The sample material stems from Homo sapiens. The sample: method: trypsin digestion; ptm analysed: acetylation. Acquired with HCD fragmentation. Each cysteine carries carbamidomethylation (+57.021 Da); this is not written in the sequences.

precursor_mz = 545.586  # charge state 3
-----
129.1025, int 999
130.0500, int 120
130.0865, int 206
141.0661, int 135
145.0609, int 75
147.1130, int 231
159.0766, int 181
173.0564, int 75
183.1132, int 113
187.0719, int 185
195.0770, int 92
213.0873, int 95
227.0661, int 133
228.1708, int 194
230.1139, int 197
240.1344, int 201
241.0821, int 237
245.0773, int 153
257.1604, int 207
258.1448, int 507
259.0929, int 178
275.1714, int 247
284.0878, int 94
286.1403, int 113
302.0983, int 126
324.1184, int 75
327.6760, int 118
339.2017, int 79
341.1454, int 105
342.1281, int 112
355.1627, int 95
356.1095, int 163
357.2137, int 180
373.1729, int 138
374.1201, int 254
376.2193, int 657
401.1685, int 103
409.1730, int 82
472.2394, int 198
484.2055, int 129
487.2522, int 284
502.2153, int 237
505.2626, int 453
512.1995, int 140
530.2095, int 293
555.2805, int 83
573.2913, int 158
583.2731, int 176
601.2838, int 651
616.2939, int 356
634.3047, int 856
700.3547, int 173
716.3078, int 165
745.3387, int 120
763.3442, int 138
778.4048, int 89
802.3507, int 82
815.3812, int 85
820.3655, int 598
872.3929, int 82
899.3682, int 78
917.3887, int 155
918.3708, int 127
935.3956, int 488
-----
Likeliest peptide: VKEDEVDGEEQ[Deamidated]TQK
Certainty: 99%
Competing matches: n/a
Elemental formula: C66H107N17O31
Theoretical neutral mass: 1633.7319 Da
Share of listed intensity explained: 82%
Protein match: Craniofacial development protein 1 (CFDP1, Q9UEE9)
Protein's organism: Homo sapiens
Residues whose order the peaks leave open: V1-K2
Fragment annotation:
- 129.1025: y1-H2O
- 130.0865: y1-NH3
- 145.0609: DG-CO internal
- 147.1130: y1
- 159.0766: GE-CO internal
- 173.0564: DG internal
- 187.0719: GE internal
- 227.0661: ED-H2O internal
- 228.1708: b2
- 230.1139: TQ internal
- 241.0821: EE-H2O internal
- 245.0773: ED internal
- 257.1604: y2-H2O
- 258.1448: y2-NH3
- 259.0929: EE internal
- 275.1714: y2
- 284.0878: DGE-H2O internal
- 302.0983: DGE internal
- 339.2017: b3-H2O
- 356.1095: EDE-H2O internal
- 357.2137: b3
- 373.1729: y6-H2O 2+
- 374.1201: EDE internal
- 376.2193: y3
- 401.1685: EVDG internal
- 472.2394: b4
- 487.2522: y4-H2O
- 502.2153: KEDE internal
- 505.2626: y4
- 573.2913: a5
- 583.2731: b5-H2O
- 601.2838: b5
- 616.2939: y5-H2O
- 634.3047: y5
- 700.3547: b6
- 745.3387: y6-H2O
- 763.3442: y6
- 802.3507: y7-H2O
- 815.3812: b7
- 820.3655: y7
- 872.3929: b8
- 917.3887: y8-H2O
- 918.3708: y8-NH3
- 935.3956: y8